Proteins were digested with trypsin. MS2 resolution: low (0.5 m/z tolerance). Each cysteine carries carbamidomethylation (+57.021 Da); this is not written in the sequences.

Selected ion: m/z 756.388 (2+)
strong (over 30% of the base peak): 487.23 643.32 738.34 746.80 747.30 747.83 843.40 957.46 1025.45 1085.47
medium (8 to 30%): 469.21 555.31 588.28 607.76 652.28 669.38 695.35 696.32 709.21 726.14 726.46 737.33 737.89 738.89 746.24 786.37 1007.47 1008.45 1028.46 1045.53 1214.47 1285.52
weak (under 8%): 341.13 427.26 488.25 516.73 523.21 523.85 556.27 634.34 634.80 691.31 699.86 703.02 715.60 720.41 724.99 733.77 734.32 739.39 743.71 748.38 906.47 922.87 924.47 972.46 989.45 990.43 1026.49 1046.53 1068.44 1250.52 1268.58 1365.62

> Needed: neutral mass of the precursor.
Taking the proton mass 1.00728 off the m/z and then multiplying by 2 gives 1510.761 Da.

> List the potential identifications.
IIAEGANGPTTPGADK [99%]

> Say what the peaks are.
487.23	y5
588.28	y6 +T
786.37	y8 +PT
843.40	y9 +G
957.46	y10 +N
1028.46	y11 +A
1085.47	y12 +G
1214.47	y13 +E
607.76	y13++
1285.52	y14 +A
643.32	y14++
699.86	y15++ +I
427.26	b4
555.31	b6 +GA
669.38	b7 +N
726.46	b8 +G
924.47	b10 +PT
1025.45	b11 +T
1250.52	b14 +PGA
1365.62	b15 +D
469.21	y5-H2O
1068.44	y12-NH3
1268.58	y14-NH3
652.28	b7-NH3
906.47	b10-H2O
1007.47	b11-H2O
747.30	precursor-H2O++
488.25	y5 isotope
556.27	b6 isotope
1026.49	b11 isotope

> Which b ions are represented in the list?
b4, b6, b7, b8, b10, b11, b14 and b15.

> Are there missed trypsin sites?
Missed sites: 0.